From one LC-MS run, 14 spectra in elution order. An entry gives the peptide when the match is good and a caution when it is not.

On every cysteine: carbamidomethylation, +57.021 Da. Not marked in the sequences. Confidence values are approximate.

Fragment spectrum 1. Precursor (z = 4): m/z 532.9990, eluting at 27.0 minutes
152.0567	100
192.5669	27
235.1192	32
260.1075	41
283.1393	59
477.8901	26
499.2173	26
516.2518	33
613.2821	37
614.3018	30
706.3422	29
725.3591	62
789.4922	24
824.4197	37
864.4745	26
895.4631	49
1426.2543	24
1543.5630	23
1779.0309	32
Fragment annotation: no ion series assigned
Interpretation: no confident match

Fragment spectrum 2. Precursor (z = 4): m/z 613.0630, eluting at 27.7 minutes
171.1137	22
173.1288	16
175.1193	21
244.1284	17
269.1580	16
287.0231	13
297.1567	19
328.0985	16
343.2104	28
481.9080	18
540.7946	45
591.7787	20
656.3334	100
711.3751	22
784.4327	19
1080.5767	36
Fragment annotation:
175.1193  y1
244.1284  b3
297.1567  internal-PAQ
343.2104  y3
540.7946  y10^2
656.3334  y6
784.4327  y7
1080.5767  y10
Interpretation: AATSADKPADTPTAAPAQKPSEPAR
Confidence: 0.90
Runners-up: nothing close
Elemental formula: C103H169N31O38; Monoisotopic mass: 2448.2245 Da; Error: -0.6 ppm; Explained intensity: 67%; Protein's organism: Cupriavidus metallidurans; Order not fixed by the main ion series: A1-T3, S4-A15, P16-Q18, P20-E22, P23-A24

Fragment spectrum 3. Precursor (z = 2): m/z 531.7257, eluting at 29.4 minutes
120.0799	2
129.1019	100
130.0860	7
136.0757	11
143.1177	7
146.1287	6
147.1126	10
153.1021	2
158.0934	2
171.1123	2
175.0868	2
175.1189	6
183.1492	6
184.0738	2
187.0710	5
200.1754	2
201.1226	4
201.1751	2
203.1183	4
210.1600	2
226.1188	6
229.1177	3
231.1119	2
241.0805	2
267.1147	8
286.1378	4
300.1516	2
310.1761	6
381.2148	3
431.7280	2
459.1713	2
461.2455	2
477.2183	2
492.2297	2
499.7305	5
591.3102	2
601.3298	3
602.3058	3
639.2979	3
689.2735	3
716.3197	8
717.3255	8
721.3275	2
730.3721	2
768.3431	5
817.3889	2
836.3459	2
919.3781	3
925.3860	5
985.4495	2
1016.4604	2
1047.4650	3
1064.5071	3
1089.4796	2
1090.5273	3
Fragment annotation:
120.0799  imm(F)
129.1019  y1-H2O
130.0860  y1-NH3
136.0757  imm(Y)
147.1126  y1
231.1119  b2-CH4SO
267.1147  a2
310.1761  y2
381.2148  y3
499.7305  prec-CH4SO^2
639.2979  y5
689.2735  b6-CH4SO
768.3431  y6
Interpretation: M[Oxidation]FEEEAYK
Confidence: 0.90
Runners-up: nothing close
Elemental formula: C47H67N9O17S; Monoisotopic mass: 1061.4376 Da; Error: -0.7 ppm; Explained intensity: 54%; Protein's organism: Cupriavidus metallidurans; Order not fixed by the main ion series: M1-F2

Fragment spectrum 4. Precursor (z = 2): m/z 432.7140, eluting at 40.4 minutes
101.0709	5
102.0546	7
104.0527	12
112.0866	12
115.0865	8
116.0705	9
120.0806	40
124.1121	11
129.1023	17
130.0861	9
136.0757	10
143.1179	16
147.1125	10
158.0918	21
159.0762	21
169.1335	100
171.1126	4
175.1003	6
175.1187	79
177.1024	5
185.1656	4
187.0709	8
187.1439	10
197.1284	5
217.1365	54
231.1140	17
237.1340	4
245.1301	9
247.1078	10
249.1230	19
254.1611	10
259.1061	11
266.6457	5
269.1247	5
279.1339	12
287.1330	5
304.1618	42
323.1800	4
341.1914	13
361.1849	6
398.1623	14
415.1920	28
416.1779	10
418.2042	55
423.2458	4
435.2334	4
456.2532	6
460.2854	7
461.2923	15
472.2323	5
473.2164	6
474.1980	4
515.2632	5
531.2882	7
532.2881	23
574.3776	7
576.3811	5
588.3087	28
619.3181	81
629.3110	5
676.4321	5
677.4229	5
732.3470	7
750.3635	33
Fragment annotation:
102.0546  a1
112.0866  imm(R-NH3)
120.0806  imm(F)
158.0918  y1-NH3
175.1187  y1
249.1230  a2
259.1061  b2-H2O
287.1330  y2-NH3
304.1618  y2
361.1849  y3
418.2042  y4
531.2882  y5
588.3087  y6
Interpretation: EFGLGGER
Confidence: 0.95
Runners-up: nothing close
Elemental formula: C37H57N11O13; Monoisotopic mass: 863.4137 Da; Error: -0.3 ppm; Explained intensity: 32%; Protein's organism: Cupriavidus metallidurans; Order not fixed by the main ion series: E1-F2

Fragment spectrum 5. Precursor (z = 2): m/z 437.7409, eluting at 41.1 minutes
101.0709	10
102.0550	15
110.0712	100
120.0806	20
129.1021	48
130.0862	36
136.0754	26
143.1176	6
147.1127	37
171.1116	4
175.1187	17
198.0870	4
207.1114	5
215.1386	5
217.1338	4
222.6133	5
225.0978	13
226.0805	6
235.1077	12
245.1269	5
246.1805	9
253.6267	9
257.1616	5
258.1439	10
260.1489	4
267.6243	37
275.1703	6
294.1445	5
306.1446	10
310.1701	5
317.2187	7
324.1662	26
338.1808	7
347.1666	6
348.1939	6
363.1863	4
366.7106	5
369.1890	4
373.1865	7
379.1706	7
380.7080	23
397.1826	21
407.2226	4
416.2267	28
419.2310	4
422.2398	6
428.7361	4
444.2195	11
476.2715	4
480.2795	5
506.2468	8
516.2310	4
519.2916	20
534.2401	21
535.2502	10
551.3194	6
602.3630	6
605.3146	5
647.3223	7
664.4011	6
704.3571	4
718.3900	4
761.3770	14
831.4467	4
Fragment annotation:
101.0709  a1
120.0806  imm(F)
129.1021  y1-H2O
130.0862  y1-NH3
147.1127  y1
225.0978  b2-H2O
226.0805  b2-NH3
257.1616  y2-H2O
258.1439  y2-NH3
260.1489  y4^2
275.1703  y2
338.1808  b3-H2O
373.1865  internal-PFQ
422.2398  y3
428.7361  prec-H2O^2
519.2916  y4
Interpretation: QNLPFQK
Confidence: 0.80
Runners-up: other - 0.20

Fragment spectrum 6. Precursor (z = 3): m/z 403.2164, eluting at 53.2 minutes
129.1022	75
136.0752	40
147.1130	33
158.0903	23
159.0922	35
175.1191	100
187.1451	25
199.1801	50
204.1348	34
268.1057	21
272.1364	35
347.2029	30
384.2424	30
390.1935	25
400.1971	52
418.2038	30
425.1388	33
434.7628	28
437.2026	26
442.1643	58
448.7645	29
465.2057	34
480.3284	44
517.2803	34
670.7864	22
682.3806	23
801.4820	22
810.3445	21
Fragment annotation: no ion series assigned
Interpretation: none found

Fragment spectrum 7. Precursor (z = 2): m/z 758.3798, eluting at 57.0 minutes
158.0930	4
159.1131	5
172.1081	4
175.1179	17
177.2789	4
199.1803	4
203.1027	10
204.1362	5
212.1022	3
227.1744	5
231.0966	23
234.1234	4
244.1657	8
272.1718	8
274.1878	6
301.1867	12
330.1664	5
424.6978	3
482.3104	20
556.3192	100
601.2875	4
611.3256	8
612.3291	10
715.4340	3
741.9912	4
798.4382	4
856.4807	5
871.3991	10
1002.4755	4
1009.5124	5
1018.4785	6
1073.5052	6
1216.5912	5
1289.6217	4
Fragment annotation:
158.0930  y1-NH3
175.1179  y1
203.1027  a2
231.0966  b2
272.1718  y2
330.1664  b3
482.3104  y4
1009.5124  y9-CH4SO
1073.5052  y9
Interpretation: TEVLNSQM[Oxidation]DPIPR
Confidence: 0.80
Runners-up: other - 0.20

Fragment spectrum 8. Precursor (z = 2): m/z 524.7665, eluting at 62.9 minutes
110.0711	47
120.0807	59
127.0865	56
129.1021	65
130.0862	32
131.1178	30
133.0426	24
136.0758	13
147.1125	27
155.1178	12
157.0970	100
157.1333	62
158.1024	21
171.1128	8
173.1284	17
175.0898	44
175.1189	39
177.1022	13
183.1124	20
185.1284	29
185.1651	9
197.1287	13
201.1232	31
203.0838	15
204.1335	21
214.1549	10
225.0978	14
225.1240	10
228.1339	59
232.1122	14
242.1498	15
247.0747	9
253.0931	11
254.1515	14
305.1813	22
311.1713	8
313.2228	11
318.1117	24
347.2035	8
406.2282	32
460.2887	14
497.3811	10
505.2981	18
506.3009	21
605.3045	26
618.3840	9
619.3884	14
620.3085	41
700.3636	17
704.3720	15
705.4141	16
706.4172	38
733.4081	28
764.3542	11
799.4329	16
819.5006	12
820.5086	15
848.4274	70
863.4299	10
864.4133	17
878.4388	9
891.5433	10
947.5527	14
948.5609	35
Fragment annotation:
120.0807  imm(F)
133.0426  imm(C(cam))
157.1333  a2
175.1189  y1
185.1284  b2
605.3045  y5
704.3720  y6
Interpretation: ALCVFAPDR
Confidence: 0.75
Runners-up: other - 0.25
Probable second peptide in the scan: VGALSIVTTGK (2+, m/z 523.32): y1 147.1125, b2 157.0970, y2 204.1335, b3 228.1339, y3 305.1813, y4 406.2282, y5 505.2981, y6 618.3840, y7 705.4141

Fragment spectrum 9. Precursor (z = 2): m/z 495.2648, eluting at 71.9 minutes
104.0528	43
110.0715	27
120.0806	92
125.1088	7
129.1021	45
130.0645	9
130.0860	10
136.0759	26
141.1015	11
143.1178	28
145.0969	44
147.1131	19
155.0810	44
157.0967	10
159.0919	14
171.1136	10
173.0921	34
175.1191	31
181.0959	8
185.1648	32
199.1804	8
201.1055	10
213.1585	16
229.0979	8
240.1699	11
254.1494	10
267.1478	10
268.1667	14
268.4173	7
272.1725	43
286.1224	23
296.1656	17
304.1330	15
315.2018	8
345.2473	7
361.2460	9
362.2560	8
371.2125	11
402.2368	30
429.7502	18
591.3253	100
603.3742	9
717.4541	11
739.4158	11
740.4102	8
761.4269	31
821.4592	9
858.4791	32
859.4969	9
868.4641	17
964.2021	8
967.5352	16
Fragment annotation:
104.0528  imm(M)
136.0759  imm(Y)
175.1191  y1
201.1055  a2
229.0979  b2
254.1494  internal-PGV
268.1667  internal-PGL
286.1224  b3
296.1656  y5^2
429.7502  y8^2
591.3253  y5
761.4269  y7
858.4791  y8
Interpretation: MPGLPGVYR
Confidence: 0.70
Runners-up: other - 0.30

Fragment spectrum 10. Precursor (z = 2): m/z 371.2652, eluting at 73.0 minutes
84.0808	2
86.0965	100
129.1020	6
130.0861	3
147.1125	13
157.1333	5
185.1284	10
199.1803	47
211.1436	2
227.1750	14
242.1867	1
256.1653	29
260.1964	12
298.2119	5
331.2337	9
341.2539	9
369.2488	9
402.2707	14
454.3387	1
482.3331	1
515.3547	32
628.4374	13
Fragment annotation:
84.0808  imm(K-NH3)
86.0965  imm(L/I)
129.1020  y1-H2O
130.0861  y1-NH3
147.1125  y1
157.1333  internal-LA-CO
185.1284  internal-LA
199.1803  a2
227.1750  b2
242.1867  y2-H2O
256.1653  internal-LAA
260.1964  y2
298.2119  internal-LLA
331.2337  y3
369.2488  internal-LLAA
402.2707  y4
454.3387  a5
482.3331  b5
515.3547  y5
628.4374  y6
Interpretation: LLLAAIK
Confidence: 0.95
Runners-up: nothing close
Elemental formula: C36H68N8O8; Monoisotopic mass: 740.5160 Da; Error: -0.2 ppm; Explained intensity: 97%; Protein's organism: Cupriavidus metallidurans; Order not fixed by the main ion series: none

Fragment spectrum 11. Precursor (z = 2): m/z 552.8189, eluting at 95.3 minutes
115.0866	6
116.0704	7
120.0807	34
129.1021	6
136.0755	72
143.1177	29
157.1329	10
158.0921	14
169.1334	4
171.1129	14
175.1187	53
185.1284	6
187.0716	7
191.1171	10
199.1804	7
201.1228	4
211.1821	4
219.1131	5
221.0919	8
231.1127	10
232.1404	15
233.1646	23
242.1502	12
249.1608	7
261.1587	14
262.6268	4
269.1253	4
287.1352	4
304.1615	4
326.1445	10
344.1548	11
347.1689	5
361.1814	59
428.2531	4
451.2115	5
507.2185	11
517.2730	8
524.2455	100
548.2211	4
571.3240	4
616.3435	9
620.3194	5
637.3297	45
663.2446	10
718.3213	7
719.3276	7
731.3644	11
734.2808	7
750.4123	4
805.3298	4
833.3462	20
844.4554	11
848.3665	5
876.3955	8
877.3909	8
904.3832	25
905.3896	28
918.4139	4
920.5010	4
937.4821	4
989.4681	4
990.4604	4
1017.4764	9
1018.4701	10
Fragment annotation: no ion series assigned
Interpretation: not identified

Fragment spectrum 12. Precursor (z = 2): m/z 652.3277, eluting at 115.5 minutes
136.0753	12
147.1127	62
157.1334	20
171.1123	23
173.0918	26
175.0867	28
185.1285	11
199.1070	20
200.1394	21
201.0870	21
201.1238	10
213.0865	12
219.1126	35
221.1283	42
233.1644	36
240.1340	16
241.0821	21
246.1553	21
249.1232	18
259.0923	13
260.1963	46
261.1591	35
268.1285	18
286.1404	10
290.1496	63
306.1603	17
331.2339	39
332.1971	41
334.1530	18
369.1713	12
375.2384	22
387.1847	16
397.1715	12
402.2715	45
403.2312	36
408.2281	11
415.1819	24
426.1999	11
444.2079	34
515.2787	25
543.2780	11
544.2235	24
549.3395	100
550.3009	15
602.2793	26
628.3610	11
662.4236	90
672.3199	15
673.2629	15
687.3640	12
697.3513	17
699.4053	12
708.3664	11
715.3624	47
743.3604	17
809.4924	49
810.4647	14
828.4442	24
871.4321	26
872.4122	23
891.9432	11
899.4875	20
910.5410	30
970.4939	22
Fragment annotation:
136.0753  imm(Y)
246.1553  y2
306.1603  a2
334.1530  b2
708.3664  y6
871.4321  y7
970.4939  y8
Interpretation: FWVYALYDAR
Confidence: 0.55
Runners-up: other - 0.45
Probable second peptide in the scan: AEKDASLIAKPTSEEETFLFAAIK (4+, m/z 653.10): y1 147.1127, b2 201.0870, y2 260.1963, y3 331.2339, y4 402.2715, b4 444.2079, y5 549.3395, b6 602.2793, y6 662.4236, b7 715.3624, y7 809.4924, b8 828.4442, y8 910.5410

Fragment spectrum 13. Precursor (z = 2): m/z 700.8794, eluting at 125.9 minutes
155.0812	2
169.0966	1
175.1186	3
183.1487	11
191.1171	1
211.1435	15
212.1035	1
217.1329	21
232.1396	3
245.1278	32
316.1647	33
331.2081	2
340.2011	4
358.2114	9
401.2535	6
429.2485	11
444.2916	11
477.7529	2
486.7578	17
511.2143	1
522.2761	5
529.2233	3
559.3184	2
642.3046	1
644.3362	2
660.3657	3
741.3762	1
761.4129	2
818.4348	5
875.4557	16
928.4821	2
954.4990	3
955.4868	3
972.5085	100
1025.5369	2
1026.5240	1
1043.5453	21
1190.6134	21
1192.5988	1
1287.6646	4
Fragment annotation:
183.1487  a2
211.1435  b2
217.1329  internal-PF-CO
245.1278  internal-PF
316.1647  y6^2
340.2011  b3-H2O
358.2114  b3
401.2535  a4
429.2485  b4
477.7529  y9-H2O^2
486.7578  y9^2
522.2761  y10^2
644.3362  y12^2
954.4990  y9-H2O
955.4868  y9-NH3
972.5085  y9
1025.5369  y10-H2O
1026.5240  y10-NH3
1043.5453  y10
1190.6134  y11
1287.6646  y12
Interpretation: LPFAEVLEQRAAG
Confidence: 0.65
Runners-up: other - 0.35

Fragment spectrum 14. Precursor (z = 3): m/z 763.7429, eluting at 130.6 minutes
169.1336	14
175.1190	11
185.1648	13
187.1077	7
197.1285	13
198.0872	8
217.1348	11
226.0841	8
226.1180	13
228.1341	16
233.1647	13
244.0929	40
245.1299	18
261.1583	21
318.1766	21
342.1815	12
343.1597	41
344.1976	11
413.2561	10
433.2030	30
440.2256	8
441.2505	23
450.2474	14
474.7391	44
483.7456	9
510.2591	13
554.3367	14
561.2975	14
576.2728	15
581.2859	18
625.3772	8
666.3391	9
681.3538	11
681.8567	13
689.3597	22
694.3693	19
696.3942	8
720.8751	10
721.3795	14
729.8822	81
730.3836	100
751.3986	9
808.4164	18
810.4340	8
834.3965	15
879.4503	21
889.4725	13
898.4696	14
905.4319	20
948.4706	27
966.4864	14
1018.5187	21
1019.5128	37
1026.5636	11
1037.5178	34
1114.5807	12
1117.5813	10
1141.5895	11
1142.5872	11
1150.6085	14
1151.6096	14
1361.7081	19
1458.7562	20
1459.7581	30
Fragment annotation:
175.1190  y1
233.1647  a2
261.1583  b2
576.2728  y5
689.3597  y6
808.4164  y15^2
889.4725  y8
1114.5807  y10
Interpretation: FLIVSNLATDTPQSIITGNER
Confidence: 0.90
Runners-up: nothing close
Elemental formula: C100H165N27O34; Monoisotopic mass: 2288.2012 Da; Error: +2.5 ppm; Explained intensity: 10%; Protein's organism: Cupriavidus metallidurans; Order not fixed by the main ion series: F1-L2, I3-N6, L7-T11, P12-Q13, S14-I15, T17-E20

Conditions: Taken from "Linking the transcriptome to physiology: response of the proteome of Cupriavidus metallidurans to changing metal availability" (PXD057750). The sample was sourced from Cupriavidus metallidurans CH34. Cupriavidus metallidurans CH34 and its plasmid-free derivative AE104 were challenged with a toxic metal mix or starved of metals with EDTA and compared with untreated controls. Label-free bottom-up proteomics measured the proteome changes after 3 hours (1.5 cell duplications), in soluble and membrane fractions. Recorded for this sample: medium: Tris-buffered mineral salt medium with sodium gluconate. Digestion enzyme: trypsin. The mass spectrometer used was Orbitrap Exploris 480, with HCD as the fragmentation method.